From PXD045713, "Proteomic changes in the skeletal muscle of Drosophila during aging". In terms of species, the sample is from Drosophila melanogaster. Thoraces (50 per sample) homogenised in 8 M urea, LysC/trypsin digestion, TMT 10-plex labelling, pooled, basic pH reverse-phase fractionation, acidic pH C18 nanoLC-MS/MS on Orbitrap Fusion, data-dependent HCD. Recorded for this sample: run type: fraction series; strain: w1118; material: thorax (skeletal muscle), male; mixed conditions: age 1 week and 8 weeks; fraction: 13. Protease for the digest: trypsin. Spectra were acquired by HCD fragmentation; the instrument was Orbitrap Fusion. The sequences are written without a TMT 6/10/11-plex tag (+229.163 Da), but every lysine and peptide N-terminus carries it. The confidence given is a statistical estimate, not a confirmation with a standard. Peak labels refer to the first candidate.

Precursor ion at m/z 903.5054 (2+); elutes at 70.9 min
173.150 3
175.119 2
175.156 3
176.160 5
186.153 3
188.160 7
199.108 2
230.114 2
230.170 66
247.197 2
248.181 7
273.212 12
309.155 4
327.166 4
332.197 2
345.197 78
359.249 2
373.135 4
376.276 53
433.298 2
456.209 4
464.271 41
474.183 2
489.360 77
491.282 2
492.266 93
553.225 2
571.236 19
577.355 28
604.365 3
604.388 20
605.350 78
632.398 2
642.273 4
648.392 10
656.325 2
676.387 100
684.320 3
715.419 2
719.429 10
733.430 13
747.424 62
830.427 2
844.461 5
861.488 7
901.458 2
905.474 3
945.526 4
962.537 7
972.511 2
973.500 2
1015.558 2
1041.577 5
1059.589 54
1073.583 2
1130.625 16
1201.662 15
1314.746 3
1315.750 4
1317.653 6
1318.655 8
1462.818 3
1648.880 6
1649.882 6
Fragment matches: 376.28 y1 +K; 489.36 y2 +I; 604.39 y3 +D; 733.43 y4 +E; 861.49 y5 +Q; 962.54 y6 +T; 1059.59 y7 +P; 1130.63 y8 +A; 1201.66 y9 +A; 1314.75 y10 +I; 345.20 b1 +D; 492.27 b2 +F; 605.35 b3 +I; 676.39 b4 +A; 747.42 b5 +A; 945.53 b7 +PT; 1073.58 b8 +Q; 1317.65 b10 +ED; 359.25 y1-NH3; 715.42 y4-H2O; 1041.58 y7-H2O; 464.27 a2; 577.36 a3; 648.39 a4; 719.43 a5; 199.11 int(PT); 230.11 int(TQ); 309.16 int(PTQ-H2O); 327.17 int(PTQ); 332.20 int(FIA); 373.14 int(QED); 456.21 int(PTQE); 474.18 int(TQED); 571.24 int(PTQED); 684.32 int(PTQEDI); 230.17 intact tag; 1315.75 y10+i; 1318.66 b10+i
Candidate: DFIAAPTQEDIK
Estimated confidence: 99%
Other possibilities: -
Mods: only the fixed ones
Theoretical neutral mass: 1804.9977 Da
Mass error: -0.8 ppm
Bonds covered: 11 of 11
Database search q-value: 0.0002
Neutral mass: 1804.996 Da
Stretches of unproven order: none